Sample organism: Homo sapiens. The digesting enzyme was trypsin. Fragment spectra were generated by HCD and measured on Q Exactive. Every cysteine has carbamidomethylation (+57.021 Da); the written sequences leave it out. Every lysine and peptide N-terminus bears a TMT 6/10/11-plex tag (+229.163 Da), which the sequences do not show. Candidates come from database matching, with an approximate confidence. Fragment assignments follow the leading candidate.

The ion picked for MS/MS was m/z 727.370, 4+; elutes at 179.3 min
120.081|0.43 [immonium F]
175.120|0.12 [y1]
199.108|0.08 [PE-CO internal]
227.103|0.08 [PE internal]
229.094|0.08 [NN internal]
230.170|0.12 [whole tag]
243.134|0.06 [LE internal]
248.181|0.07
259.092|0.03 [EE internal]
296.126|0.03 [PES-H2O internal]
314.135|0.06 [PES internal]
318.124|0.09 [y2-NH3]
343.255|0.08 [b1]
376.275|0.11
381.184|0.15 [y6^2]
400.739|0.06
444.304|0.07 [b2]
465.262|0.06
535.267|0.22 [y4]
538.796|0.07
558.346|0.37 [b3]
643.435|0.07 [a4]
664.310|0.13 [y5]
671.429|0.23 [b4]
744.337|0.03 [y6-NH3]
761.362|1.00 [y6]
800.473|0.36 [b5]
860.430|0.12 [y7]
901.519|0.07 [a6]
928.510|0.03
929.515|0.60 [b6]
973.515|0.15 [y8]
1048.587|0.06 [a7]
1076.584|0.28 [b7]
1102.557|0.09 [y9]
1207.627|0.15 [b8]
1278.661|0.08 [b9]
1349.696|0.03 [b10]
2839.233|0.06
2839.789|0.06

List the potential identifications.
LTNLEEFMAANNNLELVPESLCR
Reliability: 99%
Competing matches: none in contention

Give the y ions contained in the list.
y1, y4, y5, y6, y7, y8 and y9.

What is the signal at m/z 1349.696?
Identity of m/z 1349.696: b10 - the first 10 residues (LTNLEEFMAA), charge 1+.

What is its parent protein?
Protein flightless-1 homolog (FLII, Q13045), residues 316 to 338.

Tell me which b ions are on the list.
b1, b2, b3, b4, b5, b6, b7, b8, b9 and b10.